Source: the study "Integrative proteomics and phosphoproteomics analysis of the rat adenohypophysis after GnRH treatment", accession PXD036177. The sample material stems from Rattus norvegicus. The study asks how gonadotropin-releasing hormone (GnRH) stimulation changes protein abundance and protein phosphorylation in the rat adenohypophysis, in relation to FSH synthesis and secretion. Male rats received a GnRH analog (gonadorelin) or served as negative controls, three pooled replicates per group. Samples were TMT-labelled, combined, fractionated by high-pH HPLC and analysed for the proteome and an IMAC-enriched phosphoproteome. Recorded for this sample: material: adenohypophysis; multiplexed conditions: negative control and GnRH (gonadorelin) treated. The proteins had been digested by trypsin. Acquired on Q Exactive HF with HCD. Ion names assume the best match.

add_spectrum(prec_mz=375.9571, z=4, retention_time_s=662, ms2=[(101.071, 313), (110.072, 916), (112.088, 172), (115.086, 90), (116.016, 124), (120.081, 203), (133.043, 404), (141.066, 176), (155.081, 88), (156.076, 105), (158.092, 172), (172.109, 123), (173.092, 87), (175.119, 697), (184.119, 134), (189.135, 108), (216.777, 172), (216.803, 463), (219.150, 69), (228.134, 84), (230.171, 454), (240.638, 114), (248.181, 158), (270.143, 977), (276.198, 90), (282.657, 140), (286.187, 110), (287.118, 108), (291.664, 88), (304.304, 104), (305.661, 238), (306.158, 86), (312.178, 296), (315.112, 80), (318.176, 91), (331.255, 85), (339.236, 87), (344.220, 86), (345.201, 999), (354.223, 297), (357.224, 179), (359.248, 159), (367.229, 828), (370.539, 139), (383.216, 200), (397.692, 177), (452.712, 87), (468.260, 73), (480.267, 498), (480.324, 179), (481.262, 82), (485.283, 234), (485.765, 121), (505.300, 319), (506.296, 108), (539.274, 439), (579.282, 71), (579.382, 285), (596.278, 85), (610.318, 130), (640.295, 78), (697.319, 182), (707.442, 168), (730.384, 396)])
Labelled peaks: 175.119 = y1+ +R; 312.178 = y2+ +H; 383.216 = y3+ +A; 480.267 = y4+ +P; 240.638 = y4++; 640.295 = y5+ +C(cam); 697.319 = y6+ +G; 397.692 = y7++ +P; 367.229 = b1+ +(tmt)-H; 184.119 = b1++; 579.382 = b3+ +IV; 707.442 = b4+ +Q; 354.223 = b4++; 158.092 = y1-NH3+; 339.236 = a1+; 306.158 = PAH internal; 315.112 = PGC(cam) internal; 101.071 = immonium Q; 110.072 = immonium H; 112.088 = immonium R-NH3; 133.043 = immonium C(cam); 230.171 = intact tag
Likeliest peptide: (tmt)-HIVQPGC(cam)PAHR
Estimated confidence: 99%
Alternative assignments: none found
Mods: a TMT 6/10/11-plex tag on the N-terminus and carbamidomethylation on C7; Formula: C62[13C]4H106N21[15N]O16S; Monoisotopic mass: 1499.7982 Da; Mass error: +0.7 ppm; Cleavages seen: 9 of 10; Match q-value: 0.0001; Observed mass: 1499.799 Da; Residues the ladder does not order: I2-V3